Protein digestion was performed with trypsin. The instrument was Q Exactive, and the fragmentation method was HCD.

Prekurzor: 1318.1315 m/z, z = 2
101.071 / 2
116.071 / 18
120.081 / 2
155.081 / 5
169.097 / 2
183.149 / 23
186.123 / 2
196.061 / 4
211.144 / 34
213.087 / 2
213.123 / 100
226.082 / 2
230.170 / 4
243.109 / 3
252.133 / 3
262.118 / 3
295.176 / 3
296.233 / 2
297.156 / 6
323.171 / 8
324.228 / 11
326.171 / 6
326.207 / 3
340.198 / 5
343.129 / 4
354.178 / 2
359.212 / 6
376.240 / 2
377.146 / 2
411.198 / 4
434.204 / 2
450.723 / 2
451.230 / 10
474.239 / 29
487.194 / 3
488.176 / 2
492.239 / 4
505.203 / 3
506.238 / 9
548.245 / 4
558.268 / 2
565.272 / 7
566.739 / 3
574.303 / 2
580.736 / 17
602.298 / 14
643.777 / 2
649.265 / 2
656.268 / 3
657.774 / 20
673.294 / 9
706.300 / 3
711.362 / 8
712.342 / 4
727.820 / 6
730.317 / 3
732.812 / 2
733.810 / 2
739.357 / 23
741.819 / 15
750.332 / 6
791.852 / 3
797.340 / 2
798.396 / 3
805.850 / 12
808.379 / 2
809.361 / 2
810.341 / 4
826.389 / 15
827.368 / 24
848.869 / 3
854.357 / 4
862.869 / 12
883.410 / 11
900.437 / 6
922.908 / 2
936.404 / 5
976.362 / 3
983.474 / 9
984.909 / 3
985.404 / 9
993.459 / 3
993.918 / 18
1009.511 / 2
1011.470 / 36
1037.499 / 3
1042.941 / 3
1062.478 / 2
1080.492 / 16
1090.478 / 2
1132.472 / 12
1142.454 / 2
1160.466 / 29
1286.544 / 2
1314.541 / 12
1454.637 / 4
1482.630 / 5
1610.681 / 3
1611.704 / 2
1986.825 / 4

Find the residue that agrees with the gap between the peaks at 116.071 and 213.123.
Gap of 97.052 observed, consistent with residue mass 97.053 for proline (P).

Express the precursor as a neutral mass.
That works out to 2634.248 Da: (m/z − 1.00728) × 2.

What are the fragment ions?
{"y1": 116.071, "y2": 213.123, "y3": 326.207, "b1": 359.212, "b2": 474.239, "b3": 602.298, "b4": 739.357, "b5": 826.389, "b6": 883.410, "b7": 1011.470, "b8": 1160.466, "b10": 1314.541, "b11++": 706.300, "b12": 1482.630, "b12++": 741.819, "b13": 1610.681, "b13++": 805.850, "b14++": 862.869, "b15++": 936.404, "b16": 1986.825, "b16++": 993.918, "b5-H2O": 808.379, "b5-NH3": 809.361, "b7-H2O": 993.459, "b8-H2O": 1142.454, "b12-H2O++": 732.812, "b13-NH3++": 797.340, "b14-NH3++": 854.357, "b16-H2O++": 984.909, "b16-NH3++": 985.404, "b18-NH3++": 1090.478, "a3": 574.303, "a4": 711.362, "a5": 798.396, "a7": 983.474, "a8": 1132.472, "a10": 1286.544, "a12": 1454.637, "internal PG": 155.081, "internal PA": 169.097, "internal PL-CO": 183.149, "internal PL": 211.144, "internal DP": 213.087, "internal QN": 243.109, "internal PGP": 252.133, "internal NF": 262.118, "internal PAQ": 297.156, "internal PGPA": 323.171, "internal PLI": 324.228, "internal DPL": 326.171, "internal GPAQ": 354.178, "internal NFD": 377.146, "internal PAQN": 411.198, "internal PGPAQ": 451.230, "internal QNFD": 505.203, "internal PAQNF": 558.268, "internal PGPAQN": 565.272, "internal PAQNFD": 673.294, "immonium Q": 101.071, "immonium F": 120.081, "cleaved tag": 230.170}

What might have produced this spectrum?
1) [TMT6plex]-EDQHSGQC[Methylthio]PGPAQNFDPLILPP (prob. 99%)